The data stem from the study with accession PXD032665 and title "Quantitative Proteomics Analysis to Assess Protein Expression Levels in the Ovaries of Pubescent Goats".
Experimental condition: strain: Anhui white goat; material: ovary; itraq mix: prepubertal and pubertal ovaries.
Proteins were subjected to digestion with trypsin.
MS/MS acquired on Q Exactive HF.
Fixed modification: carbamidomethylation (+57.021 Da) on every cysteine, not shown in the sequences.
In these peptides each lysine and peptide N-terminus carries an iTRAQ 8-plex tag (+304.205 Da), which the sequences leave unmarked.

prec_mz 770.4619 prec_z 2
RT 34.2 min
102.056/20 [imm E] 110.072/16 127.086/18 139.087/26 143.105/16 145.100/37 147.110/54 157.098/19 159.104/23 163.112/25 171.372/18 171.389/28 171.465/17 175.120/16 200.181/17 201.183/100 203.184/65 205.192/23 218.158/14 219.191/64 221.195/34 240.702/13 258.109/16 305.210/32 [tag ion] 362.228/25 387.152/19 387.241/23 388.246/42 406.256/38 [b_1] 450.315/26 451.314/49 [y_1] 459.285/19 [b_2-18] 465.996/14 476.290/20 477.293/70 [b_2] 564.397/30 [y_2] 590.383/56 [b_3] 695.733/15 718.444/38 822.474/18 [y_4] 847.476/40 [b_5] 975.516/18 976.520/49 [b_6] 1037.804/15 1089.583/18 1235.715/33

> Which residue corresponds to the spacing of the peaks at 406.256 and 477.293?
Subtraction gives 71.037, which matches the residue mass of alanine (A) (71.037).

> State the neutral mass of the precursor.
Subtract 1.00728 from the m/z and multiply the result by 2: 1538.909 Da.

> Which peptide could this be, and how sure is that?
- TALQEEIK	0.99

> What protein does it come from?
Ras GTPase-activating-like protein IQGAP1 (A0A8C2SDX6), residues 1060 to 1067 (shared; other genes: 10).

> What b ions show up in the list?
b1, b2, b3, b5 and b6.

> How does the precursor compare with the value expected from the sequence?
Expected m/z 770.4637; deviation -2.4 ppm.